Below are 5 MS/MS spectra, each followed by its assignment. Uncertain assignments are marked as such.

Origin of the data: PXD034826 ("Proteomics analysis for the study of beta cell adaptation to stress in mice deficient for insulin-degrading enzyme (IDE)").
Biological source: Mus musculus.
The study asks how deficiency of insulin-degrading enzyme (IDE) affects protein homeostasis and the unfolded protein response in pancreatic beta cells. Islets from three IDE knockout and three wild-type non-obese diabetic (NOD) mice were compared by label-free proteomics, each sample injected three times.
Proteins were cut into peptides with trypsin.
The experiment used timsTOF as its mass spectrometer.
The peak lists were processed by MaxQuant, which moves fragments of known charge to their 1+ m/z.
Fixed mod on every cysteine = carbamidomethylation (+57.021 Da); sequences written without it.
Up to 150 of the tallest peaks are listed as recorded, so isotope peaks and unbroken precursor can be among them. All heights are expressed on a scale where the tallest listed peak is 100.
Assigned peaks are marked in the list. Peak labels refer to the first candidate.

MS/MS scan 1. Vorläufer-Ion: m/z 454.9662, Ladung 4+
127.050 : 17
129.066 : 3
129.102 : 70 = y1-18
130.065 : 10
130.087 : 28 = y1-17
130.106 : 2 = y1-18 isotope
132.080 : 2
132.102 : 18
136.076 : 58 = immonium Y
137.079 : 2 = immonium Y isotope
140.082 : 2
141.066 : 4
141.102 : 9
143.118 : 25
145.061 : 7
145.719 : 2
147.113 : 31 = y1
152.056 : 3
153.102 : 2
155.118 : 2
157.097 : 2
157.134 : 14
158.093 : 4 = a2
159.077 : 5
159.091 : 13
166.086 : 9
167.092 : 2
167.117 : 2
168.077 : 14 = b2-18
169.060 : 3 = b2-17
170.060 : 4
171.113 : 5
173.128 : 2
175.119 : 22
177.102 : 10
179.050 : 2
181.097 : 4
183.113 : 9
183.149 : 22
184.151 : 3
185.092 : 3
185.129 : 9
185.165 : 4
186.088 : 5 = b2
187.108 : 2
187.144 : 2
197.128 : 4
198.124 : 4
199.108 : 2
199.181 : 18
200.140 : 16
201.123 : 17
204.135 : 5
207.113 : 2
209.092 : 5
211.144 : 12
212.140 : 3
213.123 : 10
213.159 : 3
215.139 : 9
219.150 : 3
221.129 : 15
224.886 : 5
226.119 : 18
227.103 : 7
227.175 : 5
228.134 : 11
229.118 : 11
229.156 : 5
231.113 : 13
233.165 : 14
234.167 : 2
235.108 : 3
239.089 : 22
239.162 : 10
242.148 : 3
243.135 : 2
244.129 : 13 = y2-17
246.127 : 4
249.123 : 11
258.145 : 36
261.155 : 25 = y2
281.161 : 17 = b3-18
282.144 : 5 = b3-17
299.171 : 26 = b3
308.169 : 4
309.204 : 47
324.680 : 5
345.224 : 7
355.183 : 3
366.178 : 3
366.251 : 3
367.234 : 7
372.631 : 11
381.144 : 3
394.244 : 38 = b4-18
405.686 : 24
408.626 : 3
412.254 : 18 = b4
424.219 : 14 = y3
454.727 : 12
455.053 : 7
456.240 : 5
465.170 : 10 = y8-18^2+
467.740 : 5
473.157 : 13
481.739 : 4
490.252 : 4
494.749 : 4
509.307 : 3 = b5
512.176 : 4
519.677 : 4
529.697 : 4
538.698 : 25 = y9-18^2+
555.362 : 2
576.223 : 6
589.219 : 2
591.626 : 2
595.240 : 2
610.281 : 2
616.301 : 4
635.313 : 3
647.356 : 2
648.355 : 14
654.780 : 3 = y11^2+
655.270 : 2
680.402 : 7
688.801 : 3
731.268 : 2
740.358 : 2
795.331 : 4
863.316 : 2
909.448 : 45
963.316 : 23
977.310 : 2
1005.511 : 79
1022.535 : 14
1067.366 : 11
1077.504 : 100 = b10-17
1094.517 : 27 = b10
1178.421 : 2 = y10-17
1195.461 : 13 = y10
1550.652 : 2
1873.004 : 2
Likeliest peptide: QGLLPLTFADPSDYNK with a calcium ion in place of two protons (+37.947 Da); the site is not settled, 0.90

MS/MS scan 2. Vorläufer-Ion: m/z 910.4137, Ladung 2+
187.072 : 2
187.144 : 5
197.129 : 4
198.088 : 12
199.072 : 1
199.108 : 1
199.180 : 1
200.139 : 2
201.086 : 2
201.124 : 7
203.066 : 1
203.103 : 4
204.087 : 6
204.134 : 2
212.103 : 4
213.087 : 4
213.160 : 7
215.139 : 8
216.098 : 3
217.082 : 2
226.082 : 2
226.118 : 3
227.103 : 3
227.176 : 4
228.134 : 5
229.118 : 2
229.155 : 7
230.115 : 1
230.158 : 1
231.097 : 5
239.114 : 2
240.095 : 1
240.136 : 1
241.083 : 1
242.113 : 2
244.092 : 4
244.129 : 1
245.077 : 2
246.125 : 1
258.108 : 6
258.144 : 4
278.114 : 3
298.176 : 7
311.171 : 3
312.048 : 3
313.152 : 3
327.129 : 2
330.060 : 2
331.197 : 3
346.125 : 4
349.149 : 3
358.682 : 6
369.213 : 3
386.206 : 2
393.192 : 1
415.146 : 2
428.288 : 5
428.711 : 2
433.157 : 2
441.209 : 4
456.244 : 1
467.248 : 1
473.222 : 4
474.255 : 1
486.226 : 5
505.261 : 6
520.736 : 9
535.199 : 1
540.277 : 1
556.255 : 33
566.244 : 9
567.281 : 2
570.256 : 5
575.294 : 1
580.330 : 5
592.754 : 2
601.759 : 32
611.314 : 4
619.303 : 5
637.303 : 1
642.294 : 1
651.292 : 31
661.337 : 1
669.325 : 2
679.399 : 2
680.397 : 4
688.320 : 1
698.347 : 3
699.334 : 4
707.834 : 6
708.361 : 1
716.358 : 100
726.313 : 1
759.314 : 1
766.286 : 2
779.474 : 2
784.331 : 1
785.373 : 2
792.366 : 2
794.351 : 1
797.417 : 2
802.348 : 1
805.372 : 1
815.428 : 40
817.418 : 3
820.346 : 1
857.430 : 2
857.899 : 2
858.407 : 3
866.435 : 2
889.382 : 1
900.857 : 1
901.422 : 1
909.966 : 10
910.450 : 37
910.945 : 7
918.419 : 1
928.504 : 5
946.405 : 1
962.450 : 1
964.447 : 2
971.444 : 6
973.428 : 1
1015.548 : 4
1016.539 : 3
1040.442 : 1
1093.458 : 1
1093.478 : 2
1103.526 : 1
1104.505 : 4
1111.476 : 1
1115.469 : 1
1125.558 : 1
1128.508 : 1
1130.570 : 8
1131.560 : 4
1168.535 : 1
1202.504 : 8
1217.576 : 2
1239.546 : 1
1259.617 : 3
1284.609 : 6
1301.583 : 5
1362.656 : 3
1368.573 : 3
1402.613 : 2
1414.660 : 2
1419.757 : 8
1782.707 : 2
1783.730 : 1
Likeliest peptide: no confident match

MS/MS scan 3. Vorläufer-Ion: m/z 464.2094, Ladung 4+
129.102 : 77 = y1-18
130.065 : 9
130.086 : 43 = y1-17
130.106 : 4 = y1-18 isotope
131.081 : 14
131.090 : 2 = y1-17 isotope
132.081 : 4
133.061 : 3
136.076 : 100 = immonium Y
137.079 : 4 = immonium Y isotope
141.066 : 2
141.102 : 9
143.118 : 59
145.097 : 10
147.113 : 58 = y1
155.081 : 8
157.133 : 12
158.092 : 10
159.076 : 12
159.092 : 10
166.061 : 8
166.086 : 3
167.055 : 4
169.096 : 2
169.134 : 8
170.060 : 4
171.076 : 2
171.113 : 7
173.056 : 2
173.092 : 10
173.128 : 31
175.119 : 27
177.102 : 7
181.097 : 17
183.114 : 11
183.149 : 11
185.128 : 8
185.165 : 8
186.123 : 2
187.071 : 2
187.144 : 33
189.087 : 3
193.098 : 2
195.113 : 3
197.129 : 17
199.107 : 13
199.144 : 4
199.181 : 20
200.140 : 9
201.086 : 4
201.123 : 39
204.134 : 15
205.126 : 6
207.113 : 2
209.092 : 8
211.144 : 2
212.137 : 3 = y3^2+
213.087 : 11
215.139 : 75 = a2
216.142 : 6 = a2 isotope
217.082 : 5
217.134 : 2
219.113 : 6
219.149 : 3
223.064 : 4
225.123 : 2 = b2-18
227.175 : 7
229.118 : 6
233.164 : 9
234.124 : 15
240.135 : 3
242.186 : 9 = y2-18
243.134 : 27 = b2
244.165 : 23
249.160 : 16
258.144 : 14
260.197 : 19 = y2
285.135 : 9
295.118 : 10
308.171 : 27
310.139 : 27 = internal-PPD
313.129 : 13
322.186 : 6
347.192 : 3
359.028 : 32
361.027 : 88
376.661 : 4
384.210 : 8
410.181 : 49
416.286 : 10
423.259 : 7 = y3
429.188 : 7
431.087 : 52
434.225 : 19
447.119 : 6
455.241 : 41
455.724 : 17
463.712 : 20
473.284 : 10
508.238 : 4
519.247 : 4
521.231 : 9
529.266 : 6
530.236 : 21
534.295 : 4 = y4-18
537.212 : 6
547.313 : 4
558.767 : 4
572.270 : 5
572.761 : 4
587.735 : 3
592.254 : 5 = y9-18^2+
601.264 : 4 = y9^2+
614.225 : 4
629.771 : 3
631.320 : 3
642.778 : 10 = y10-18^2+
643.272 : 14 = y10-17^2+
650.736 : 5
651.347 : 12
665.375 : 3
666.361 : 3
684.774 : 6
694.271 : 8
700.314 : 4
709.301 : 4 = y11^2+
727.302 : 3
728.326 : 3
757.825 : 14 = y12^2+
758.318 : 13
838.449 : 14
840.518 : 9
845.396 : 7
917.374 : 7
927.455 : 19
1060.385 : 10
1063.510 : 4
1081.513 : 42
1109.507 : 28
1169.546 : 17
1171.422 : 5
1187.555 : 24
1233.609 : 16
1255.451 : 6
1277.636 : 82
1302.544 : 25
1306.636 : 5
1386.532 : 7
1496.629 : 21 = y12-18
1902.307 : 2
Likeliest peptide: IEPPDTGLYYDEYLK with a calcium ion in place of two protons (+37.947 Da) (unlocalised), 0.40; alternatively something else, 0.60

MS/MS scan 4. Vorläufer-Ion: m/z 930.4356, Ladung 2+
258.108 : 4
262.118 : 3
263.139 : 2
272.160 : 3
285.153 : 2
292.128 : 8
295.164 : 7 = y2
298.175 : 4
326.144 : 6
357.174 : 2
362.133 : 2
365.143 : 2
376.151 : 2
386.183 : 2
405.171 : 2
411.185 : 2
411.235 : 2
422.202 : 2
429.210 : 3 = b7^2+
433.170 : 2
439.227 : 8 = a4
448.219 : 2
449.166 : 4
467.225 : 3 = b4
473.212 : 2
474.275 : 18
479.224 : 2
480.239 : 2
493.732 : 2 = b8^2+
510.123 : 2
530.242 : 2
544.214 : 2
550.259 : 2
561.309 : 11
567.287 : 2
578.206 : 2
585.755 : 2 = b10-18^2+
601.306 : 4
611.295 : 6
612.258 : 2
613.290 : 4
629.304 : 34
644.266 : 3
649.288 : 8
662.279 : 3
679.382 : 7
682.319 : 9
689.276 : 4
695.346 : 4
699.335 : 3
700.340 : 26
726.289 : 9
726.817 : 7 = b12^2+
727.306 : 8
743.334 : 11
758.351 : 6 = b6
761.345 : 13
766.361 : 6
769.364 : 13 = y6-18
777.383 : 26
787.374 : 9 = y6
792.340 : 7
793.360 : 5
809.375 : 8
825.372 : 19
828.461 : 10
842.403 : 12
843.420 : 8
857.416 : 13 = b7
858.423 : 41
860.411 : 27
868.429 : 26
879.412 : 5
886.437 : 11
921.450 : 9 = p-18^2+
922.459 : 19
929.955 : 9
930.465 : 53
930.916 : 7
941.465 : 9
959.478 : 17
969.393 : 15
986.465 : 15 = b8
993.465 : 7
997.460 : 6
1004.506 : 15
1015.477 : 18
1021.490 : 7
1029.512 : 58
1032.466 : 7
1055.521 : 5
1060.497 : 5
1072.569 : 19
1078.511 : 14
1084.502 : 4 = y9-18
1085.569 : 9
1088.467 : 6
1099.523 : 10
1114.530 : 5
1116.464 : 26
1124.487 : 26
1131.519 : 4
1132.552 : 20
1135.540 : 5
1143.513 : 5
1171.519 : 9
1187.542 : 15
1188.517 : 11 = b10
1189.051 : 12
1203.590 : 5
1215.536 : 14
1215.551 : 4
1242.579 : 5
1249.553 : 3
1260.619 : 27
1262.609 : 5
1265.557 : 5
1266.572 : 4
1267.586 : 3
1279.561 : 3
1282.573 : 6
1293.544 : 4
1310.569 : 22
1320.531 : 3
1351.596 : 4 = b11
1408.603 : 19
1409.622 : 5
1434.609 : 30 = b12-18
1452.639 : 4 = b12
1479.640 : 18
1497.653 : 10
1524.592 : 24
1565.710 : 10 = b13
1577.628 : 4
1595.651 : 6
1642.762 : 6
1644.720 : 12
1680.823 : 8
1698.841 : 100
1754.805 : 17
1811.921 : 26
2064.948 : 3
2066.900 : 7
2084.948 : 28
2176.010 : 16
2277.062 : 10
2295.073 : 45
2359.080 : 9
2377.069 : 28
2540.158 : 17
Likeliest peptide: HTLDQYVESDYTLLY, 0.80; alternatively something else, 0.20

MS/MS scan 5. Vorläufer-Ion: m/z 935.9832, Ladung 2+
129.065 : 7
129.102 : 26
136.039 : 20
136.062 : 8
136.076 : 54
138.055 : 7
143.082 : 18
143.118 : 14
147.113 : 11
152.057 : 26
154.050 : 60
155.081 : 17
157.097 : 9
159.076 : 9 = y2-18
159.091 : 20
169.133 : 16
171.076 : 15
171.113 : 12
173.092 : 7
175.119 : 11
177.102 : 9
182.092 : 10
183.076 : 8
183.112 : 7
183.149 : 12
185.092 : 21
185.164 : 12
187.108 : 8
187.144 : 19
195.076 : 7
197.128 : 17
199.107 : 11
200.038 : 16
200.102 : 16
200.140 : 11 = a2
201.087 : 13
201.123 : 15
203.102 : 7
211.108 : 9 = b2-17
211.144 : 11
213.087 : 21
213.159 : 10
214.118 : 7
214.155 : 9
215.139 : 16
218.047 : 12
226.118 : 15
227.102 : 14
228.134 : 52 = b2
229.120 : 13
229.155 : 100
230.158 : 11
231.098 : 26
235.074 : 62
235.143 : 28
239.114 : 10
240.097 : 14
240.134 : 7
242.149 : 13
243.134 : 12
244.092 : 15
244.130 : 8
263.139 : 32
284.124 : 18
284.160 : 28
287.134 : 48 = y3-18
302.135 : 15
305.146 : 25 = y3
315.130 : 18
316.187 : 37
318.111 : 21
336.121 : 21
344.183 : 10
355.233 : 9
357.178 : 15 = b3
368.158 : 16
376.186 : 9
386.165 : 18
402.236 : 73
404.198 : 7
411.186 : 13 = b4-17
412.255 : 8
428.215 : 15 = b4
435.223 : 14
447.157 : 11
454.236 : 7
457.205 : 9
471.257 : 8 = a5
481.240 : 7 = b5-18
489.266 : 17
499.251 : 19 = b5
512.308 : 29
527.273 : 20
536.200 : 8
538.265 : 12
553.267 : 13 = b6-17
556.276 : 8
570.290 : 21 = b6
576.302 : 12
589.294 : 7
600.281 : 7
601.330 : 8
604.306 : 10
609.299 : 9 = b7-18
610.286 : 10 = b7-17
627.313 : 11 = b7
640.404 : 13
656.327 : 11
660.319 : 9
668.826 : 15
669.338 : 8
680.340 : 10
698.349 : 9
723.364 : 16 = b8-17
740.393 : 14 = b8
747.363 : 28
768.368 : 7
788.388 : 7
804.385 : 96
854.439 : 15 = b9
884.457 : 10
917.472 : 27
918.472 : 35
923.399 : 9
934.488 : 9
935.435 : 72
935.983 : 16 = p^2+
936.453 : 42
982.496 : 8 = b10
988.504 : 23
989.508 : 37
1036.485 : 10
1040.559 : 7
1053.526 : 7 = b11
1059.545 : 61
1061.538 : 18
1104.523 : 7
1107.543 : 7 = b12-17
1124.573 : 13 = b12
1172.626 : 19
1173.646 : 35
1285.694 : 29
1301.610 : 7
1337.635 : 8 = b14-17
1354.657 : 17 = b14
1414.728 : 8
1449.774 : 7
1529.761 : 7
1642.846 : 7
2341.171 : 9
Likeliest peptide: LNEAAAGLNQAATELVQAS, 0.99